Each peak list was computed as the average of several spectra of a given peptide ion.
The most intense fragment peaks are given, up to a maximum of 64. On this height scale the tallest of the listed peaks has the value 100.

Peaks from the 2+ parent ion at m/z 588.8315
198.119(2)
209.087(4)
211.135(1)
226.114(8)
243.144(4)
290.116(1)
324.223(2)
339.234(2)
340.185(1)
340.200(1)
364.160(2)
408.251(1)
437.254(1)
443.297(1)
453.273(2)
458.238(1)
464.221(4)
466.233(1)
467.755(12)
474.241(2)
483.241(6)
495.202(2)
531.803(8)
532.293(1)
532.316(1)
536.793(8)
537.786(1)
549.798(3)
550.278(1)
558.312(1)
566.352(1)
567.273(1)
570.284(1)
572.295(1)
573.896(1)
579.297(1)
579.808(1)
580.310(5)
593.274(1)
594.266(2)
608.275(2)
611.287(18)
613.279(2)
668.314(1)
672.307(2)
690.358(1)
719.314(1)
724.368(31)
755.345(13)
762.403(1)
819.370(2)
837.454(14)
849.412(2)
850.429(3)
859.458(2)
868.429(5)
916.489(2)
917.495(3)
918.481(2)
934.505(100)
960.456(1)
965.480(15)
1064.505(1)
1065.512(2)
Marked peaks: y4 = 464.221 | y5 = 611.287 | y6 = 724.368 | y7 = 837.454 | y8 = 934.505 | y8++ = 467.755 | y9++ = 531.803 | b2 = 243.144 | b4 = 453.273 | b5 = 566.352 | y5-H2O = 593.274 | y5-NH3 = 594.266 | y8-H2O = 916.489 | b2-NH3 = 226.114 | prec-H2O++ = 579.808 | prec-NH3++ = 580.310 | SMA internal = 290.116 | PII internal = 324.223 | KPI internal = 339.234 | PIIFS internal = 558.312 | y8-H2O iso1 = 917.495
Best hit: NKPIIFSMAR [confident]
Mods: none | Formula: C53H89N15O13S | Theoretical neutral mass: 1175.6485 Da | Explained intensity: 68% | Protein: Sucrose synthase 2 (SUS1, P49036) | Order not fixed by the main ion series: S7-R10

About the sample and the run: Species: Zea mays. Fragmentation mode: CID.